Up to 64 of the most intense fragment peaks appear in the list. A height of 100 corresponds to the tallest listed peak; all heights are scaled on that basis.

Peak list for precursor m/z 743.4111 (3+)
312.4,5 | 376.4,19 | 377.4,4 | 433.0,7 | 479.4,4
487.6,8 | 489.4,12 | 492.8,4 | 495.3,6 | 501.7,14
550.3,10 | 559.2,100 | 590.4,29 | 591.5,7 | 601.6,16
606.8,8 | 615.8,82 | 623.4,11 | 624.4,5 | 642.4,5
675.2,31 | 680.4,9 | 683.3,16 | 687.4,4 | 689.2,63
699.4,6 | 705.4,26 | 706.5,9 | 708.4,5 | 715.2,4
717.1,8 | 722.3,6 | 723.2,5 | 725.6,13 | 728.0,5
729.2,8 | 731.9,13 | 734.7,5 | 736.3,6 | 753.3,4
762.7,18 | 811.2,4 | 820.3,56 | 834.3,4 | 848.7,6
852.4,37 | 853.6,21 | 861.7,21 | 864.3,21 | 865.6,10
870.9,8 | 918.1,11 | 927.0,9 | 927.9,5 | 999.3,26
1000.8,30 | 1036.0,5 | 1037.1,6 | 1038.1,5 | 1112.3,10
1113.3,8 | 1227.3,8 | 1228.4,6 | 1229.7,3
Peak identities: y1 at 376.4; y2 at 489.4; y3 at 590.4; y4 at 705.4; y5 at 852.4; y6 at 999.3; y9++ at 683.3; b3 at 495.3; b4 at 623.4; b4++ at 312.4; b5 at 736.3; b6 at 864.3; b7++ at 501.7; b8++ at 559.2; b9 at 1229.7; b9++ at 615.8; b10++ at 689.2; b11++ at 762.7; b12++ at 820.3; y4-H2O at 687.4; b13-H2O++ at 861.7; b14-H2O++ at 918.1; b14++ or y13-H2O++ at 927.0; y1 M+1 at 377.4; y3 M+1 at 591.5; b4 M+1 at 624.4; y4 M+1 at 706.5; y5 M+1 at 853.6
Proposed sequence: (tmt)-AGHQLQHDLFFDTLK(tmt)
Estimated probability: 99%
Elemental formula: C97[13C]8H160N24[15N]2O27
Precursor mass error: -1.8 ppm
Share of listed intensity explained: 68%
Cleavages seen: 12 of 14
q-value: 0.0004
From protein: Glycine dehydrogenase (decarboxylating), mitochondrial (GLDC, P23378)
Measured neutral mass: 2227.211 Da
Residues whose order the peaks leave open: A1-H3

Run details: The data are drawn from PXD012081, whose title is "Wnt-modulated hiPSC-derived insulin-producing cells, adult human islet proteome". Sample: Homo sapiens. Experimental condition: run type: fraction series; material: hiPSC-derived pancreatic endocrine cells and adult pancreatic islets (mixed in TMT pool); extract: basic pH reversed-phase peptide fraction. For digestion, trypsin was used. Which instrument and fragmentation? Orbitrap Fusion and CID. Fragment m/z values are accurate only to about 0.5.